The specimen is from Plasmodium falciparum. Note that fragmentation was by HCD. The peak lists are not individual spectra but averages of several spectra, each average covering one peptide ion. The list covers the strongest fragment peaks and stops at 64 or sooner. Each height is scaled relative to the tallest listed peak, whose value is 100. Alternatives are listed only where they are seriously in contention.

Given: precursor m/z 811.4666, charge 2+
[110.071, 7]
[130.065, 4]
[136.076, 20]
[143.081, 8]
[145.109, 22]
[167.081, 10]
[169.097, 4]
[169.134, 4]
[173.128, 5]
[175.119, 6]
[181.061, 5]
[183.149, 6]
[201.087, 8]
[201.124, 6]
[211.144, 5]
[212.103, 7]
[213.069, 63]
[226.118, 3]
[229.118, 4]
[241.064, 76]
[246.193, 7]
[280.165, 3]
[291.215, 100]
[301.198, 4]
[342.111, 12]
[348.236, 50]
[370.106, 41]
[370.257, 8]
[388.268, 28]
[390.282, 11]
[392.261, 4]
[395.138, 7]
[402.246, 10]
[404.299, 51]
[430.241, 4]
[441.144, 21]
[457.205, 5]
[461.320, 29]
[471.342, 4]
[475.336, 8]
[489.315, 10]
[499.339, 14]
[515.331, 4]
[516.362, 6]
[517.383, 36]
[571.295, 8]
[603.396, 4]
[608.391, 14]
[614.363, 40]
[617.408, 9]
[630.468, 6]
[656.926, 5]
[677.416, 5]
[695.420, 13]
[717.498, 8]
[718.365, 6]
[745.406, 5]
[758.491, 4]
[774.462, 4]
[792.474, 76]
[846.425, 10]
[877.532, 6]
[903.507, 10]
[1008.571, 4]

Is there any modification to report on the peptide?
Yes. What should be reported: an iTRAQ 4-plex tag on the N-terminus, carbamidomethylation on C6 and an iTRAQ 4-plex tag on K11.

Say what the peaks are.
145.109 (cleaved tag), 291.215 (y1), 404.299 (y2), 471.342 (a3), 499.339 (b3), 517.383 (y3), 614.363 (b4), 630.468 (y4), 717.498 (y5), 745.406 (b5), 877.532 (y6), 1008.571 (y7)

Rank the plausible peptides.
[iTRAQ4plex]-LLQDMC[Carbamidomethyl]SILLK[iTRAQ4plex] (0.99)

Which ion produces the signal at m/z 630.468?
The identity of the m/z 630.468 peak is y4: the last 4 residues (ILLK), charge 1+.